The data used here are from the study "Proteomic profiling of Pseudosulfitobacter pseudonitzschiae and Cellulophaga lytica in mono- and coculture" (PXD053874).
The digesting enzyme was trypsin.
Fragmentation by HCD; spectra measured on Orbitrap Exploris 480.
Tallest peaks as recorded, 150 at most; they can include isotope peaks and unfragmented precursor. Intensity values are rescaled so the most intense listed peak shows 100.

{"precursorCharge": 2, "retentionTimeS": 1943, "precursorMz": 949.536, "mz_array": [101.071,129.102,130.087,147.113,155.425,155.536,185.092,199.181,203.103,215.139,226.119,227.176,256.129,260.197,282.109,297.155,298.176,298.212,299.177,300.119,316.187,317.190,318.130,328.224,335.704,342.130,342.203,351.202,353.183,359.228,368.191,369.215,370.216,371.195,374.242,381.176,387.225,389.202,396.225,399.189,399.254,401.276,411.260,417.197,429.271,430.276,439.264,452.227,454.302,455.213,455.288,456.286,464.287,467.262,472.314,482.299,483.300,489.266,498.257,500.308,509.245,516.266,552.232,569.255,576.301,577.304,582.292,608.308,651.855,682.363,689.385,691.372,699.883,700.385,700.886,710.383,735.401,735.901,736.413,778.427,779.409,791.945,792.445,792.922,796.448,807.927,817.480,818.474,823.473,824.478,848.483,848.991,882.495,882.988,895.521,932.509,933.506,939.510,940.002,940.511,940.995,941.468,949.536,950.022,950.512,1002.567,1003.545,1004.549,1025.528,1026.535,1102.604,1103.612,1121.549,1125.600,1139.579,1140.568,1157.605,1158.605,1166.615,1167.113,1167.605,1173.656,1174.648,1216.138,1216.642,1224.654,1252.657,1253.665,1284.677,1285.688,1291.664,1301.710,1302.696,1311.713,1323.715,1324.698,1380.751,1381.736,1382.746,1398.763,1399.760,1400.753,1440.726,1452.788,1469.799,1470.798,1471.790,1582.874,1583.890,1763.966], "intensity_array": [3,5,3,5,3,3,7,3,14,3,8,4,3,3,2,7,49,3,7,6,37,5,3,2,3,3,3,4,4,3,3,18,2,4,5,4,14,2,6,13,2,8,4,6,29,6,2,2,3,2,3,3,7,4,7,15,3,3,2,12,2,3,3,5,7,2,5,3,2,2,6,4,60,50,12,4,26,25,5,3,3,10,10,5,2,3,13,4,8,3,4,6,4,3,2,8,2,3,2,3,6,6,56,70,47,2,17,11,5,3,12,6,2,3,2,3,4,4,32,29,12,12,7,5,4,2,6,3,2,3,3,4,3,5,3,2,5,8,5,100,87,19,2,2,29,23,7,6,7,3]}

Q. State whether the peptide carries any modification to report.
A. None to report.

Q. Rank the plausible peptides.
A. TTIIAPQAVADKLSDNLK (confidence 99%)

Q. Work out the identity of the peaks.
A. 101.071 imm(Q), 129.102 y1-H2O, 130.087 y1-NH3, 147.113 y1, 185.092 b2-H2O, 199.181 int. II-CO, 203.103 b2, 215.139 int. TI, 226.119 int. PQ, 227.176 int. II, 260.197 y2, 297.155 int. APQ, 298.176 b3-H2O, 298.212 int. IIA, 299.177 b3-H2O isotope, 316.187 b3, 317.190 b3 isotope, 328.224 int. TII, 368.191 int. APQA, 374.242 y3, 396.225 int. PQAV, 401.276 a4, 411.260 b4-H2O, 429.271 b4, 430.276 b4 isotope, 467.262 int. PQAVA, 472.314 a5, 482.299 b5-H2O, 483.300 b5-H2O isotope, 489.266 y4, 500.308 b5, 576.301 y5, 577.304 y5 isotope, 582.292 int. PQAVAD, 689.385 y6, 691.372 y13-NH3++, 699.883 y13++, 700.385 y13++ isotope, 700.886 y13++ 2nd isotope, 735.401 y14++, 735.901 y14++ isotope, 791.945 y15++, 792.445 y15++ isotope, 796.448 b8, 817.480 y7, 848.483 y16++, 848.991 y16++ isotope, 895.521 b9, 932.509 y8, 933.506 y8 isotope, 949.536 precursor++, 1003.545 y9, 1004.549 y9 isotope, 1102.604 y10, 1103.612 y10 isotope, 1173.656 y11, 1284.677 y12-NH3, 1285.688 y12-NH3 isotope, 1301.710 y12, 1380.751 y13-H2O, 1381.736 y13-NH3, 1382.746 y13-NH3 isotope, 1398.763 y13, 1399.760 y13 isotope, 1400.753 y13 2nd isotope, 1469.799 y14, 1470.798 y14 isotope, 1471.790 y14 2nd isotope, 1582.874 y15, 1583.890 y15 isotope

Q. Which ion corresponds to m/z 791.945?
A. Ion y15++ is the peak at m/z 791.945: the last 15 residues (IAPQAVADKLSDNLK), charge 2+.